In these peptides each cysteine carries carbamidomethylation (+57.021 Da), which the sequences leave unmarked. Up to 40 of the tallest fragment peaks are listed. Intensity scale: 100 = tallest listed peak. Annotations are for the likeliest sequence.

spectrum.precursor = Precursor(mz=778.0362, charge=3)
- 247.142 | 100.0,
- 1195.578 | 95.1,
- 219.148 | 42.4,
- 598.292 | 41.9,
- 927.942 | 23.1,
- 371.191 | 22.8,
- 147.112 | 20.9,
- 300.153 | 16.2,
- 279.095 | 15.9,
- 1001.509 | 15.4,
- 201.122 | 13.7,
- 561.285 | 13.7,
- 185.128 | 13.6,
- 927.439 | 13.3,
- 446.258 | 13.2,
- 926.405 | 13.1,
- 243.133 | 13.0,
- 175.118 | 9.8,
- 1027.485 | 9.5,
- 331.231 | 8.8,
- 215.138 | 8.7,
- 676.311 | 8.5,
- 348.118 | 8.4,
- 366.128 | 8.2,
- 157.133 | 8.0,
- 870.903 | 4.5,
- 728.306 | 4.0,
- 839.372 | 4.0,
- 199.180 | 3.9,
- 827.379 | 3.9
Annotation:
147.11	y1 +K
331.23	y3 +AI
446.26	y4 +D
561.29	y5 +D
676.31	y6 +D
839.37	y7 +Y
926.41	y8 +S
870.90	y15++
927.44	y16++ +L
279.10	b2 +YD
366.13	b3 +S
348.12	b3-H2O
300.15	int(DAI)
927.94	y16++ M+1
Top candidate: YDSILGRFPEEVSYDDDAIK, near certain
Molecular formula: C104H154N24O37 | Theoretical neutral mass: 2331.0907 Da | Share of listed intensity explained: 30% | Cleavages seen: 11 of 19 | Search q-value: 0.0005 | Order not shown by the fragments: Y1-D2, G6-V12, A18-I19

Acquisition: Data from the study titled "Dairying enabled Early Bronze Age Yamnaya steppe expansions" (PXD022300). Proteolytic enzyme: trypsin. The peptides were measured on Q Exactive HF.